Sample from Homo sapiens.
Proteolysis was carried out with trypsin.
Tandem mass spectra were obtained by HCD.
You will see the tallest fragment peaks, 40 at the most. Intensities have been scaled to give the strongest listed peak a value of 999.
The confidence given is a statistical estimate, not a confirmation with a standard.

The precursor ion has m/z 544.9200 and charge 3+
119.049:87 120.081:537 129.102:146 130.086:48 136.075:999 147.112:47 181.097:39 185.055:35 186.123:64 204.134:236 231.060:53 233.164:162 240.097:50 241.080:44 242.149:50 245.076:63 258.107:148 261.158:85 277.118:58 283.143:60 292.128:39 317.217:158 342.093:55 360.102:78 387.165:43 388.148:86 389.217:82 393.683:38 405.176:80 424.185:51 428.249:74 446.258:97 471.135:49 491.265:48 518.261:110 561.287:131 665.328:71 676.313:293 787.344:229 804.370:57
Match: FLQEFYQDDELGK via the M+1 peak
Chance of being right: 0.90
Formula: C75H106N16O25
Organism: Homo sapiens
Measured neutral mass: 1631.738 Da (M+1 peak)
Residues whose order the peaks leave open: F1-L2
Ion assignments: 136.075 imm Y; 120.081 imm F; 676.313 y6+; 204.134 y2+; 787.344 y7-NH3+; 233.164 a2+; 317.217 y3+; 258.107 int QE; 129.102 y1-H2O+; 561.287 y5+; 518.261 b4+; 446.258 y4+; 261.158 b2+; 389.217 b3+; 405.176 int QEF; 360.102 int DDE; 428.249 y4-H2O+; 665.328 b5+; 186.123 y2-H2O+; 245.076 int DE; 277.118 int EF; 804.370 y7+; 342.093 int DDE-H2O; 231.060 int DD; 242.149 int LQ; 240.097 int QE-H2O; 130.086 y1-NH3+; 147.112 y1+; 387.165 int QEF-H2O; 292.128 int YQ; 393.683 y7-H2O++